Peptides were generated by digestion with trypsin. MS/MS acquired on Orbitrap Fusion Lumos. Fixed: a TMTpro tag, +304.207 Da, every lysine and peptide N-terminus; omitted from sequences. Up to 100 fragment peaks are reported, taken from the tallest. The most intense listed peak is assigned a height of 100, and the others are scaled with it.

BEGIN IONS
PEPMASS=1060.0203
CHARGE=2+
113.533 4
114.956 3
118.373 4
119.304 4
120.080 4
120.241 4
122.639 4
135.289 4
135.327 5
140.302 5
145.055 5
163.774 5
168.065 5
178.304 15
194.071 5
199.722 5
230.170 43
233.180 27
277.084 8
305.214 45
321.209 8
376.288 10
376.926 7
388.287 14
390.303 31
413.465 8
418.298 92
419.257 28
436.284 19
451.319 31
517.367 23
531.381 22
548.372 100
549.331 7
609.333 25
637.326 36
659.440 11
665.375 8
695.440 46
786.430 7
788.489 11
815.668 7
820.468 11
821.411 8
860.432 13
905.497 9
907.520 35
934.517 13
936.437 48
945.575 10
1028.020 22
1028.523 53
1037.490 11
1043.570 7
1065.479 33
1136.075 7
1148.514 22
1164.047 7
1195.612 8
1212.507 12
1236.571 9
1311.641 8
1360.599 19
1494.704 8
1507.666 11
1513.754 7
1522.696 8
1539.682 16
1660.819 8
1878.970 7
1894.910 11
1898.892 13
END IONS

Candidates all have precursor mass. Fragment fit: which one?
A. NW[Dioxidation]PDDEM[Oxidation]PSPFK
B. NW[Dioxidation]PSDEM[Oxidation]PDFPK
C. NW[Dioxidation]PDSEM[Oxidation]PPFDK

Candidate B: NW[Dioxidation]PSDEM[Oxidation]PDFPK.

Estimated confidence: fairly confident, 90%
Fragment assignments:
y1	451.319
y2	548.372
y3	695.440
y5	907.520
b1	419.257
b2	637.326
b4	821.411
b5	936.437
b6	1065.479
b7	1212.507
b7-CH4SO	1148.514
b9-CH4SO	1360.599
b10-CH4SO	1507.666
a2	609.333
a6	1037.490
prec-CH4SO++	1028.020
immonium F	120.080
cleaved tag	305.214
prec-CH4SO++ 13C	1028.523